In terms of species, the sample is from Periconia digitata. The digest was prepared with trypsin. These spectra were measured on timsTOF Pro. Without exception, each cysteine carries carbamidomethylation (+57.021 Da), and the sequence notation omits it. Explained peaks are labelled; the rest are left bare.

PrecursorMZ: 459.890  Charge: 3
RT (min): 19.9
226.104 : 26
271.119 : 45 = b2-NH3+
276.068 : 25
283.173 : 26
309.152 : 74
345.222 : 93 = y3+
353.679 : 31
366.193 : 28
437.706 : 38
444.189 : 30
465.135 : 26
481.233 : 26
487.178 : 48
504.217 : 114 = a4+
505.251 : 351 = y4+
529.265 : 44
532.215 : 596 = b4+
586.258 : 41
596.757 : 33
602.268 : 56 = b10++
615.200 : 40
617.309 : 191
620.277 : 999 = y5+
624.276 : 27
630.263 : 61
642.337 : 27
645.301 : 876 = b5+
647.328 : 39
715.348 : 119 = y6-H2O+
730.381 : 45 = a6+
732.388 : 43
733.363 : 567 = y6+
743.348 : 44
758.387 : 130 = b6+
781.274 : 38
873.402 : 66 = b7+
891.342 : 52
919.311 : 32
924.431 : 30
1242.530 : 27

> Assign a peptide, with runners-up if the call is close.
* MRDEILDCAVR - 99%